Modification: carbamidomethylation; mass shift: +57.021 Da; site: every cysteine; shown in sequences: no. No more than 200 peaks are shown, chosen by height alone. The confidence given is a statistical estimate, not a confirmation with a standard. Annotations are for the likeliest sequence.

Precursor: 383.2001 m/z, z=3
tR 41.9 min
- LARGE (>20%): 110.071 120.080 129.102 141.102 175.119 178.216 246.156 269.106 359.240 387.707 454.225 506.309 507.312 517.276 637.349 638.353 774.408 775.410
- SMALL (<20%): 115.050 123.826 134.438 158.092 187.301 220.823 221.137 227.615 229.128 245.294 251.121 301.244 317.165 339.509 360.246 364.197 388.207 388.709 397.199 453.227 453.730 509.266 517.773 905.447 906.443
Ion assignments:
y1+ +R	175.12
y2+ +A	246.16
y3+ +I	359.24
y4+ +F	506.31
y5+ +M	637.35
y6+ +H	774.41
y6++	387.71
y7+ +M	905.45
y7++	453.23
y1-NH3+	158.09
y2-NH3+	229.13
internal-MH	269.11
imm(H)	110.07
imm(F)	120.08
y3+ 13C	360.25
y6++ 13C	388.21
y6++ 13C2	388.71
y7++ 13C	453.73
y4+ 13C	507.31
y5+ 13C	638.35
y6+ 13C	775.41
y7+ 13C	906.44
Candidate: K[GG]MHMFIAR - secure, 99%
Mods: a diglycine remnant of ubiquitin on K1
Calculated monoisotopic mass: 1146.5790 Da
Error: -0.5 ppm
Explained intensity: 68%
Backbone bonds with an ion: 7 of 7
Protein match: Zinc finger ZZ-type and EF-hand domain-containing protein 1 (ZZEF1, O43149)
Protein positions: 1765-1772
Protein's organism: Homo sapiens

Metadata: Origin (species): Homo sapiens. Experimental condition: strain: HEK293T; material: cells; genotype: mysterin ATPase mutant (K2426A/K2775A) overexpression; extract: K-ε-GG ubiquitin remnant peptide enrichment. Digestion of the proteins employed trypsin. MS/MS on Orbitrap Fusion Lumos, fragmentation by HCD.